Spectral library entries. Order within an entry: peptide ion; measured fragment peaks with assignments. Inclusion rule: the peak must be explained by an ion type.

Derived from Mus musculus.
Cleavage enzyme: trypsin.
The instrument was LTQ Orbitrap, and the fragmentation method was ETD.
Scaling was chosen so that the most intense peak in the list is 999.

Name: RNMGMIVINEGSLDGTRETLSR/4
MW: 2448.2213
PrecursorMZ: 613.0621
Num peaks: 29
159.1001 659 z1
174.1347 619 c1
246.1318 137 z2
288.1776 360 c2
359.2160 194 z3
419.2180 311 c3
460.2635 689 z4
476.2392 558 c4
589.3058 553 z5
607.2798 375 c5
702.8449 617 z13(2+)
759.8664 999 z14(2+)
922.4842 298 z17(2+)
931.4714 613 c17(2+)
932.5160 898 c8
988.0040 464 z18(2+)
995.9918 706 c18(2+)
1016.5127 151 z19(2+)
1046.5121 131 c19(2+)
1046.5587 392 c9
1047.0161 225 c19(2+) 13C
1082.0353 272 z20(2+)
1103.0576 147 c20(2+)
1139.0566 668 z21(2+)
1146.5740 795 c21(2+)
1405.6903 140 z13+1
1406.6941 156 z13+1 13C
1519.7318 303 z14+1
1976.0037 188 z18+1
Confidence: 0.99